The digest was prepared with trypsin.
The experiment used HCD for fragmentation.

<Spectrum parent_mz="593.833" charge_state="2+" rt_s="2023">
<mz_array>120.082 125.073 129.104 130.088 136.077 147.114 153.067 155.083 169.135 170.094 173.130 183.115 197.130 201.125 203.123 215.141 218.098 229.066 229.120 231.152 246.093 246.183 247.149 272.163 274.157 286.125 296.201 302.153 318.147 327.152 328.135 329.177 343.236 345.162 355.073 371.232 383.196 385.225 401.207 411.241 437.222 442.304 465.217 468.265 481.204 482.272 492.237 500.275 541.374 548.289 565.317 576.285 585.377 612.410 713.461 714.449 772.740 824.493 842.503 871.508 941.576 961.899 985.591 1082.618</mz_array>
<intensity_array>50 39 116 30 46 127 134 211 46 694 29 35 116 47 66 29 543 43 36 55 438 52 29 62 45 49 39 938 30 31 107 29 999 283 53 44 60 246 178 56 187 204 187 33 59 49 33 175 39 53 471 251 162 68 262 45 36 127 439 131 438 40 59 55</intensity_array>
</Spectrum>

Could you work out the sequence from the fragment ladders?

Precursor m/z = 593.833, charge = 2+, neutral mass = 1185.651 Da.

From the C-terminus, the y series, with water plus one proton (19.018) as its origin:
y1 147.114: +128.096 = K
y2 246.183: +99.069 = V
y3 343.236: +97.053 = P
y4 442.304: +99.068 = V
y5 541.374: +99.070 = V
y6 612.410: +71.036 = A
y7 713.461: +101.051 = T
y8 842.503: +129.042 = maybe E
y9 941.576: +99.073 = V
What remains between the final y ion and the whole peptide (MH+)? 245.08 = perhaps M + N (order unknown)

b series (read from the N-terminus; start 1.007, a proton):
b2 246.093: +245.086 = perhaps M + N (order unknown)
b3 345.162: +99.069 = V

Combined: (245.086 Da)V(129.042 Da)TAVVPVK. These steps give only the mass of each gap.

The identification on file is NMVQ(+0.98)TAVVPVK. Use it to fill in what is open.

245.086 Da is NM, whose residues add up to 245.083.
129.042 Da is Q(+0.98), whose residues add up to 129.043.
Peptide mass: 1185.643 Da (calculated).

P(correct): 99%
Peak assignments:
y3: 343.236
a2: 218.098
y8: 842.503
b2: 246.093
y9: 941.576
b3: 345.162
y7: 713.461
y4: 442.304
internal VQ(+0.98)TA: 401.207
y8-H2O: 824.493
y1: 147.114
y1-H2O: 129.104
internal VP: 197.130
b3-NH3: 328.135
y6: 612.410
internal TAV: 272.163
y2: 246.183
internal VQ(+0.98)-CO: 201.125
internal VP-CO: 169.135
internal TAVV: 371.232
b2-NH3: 229.066
internal VVP: 296.201
y5: 541.374
internal VQ(+0.98): 229.120
b3-H2O: 327.152
y1-NH3: 130.088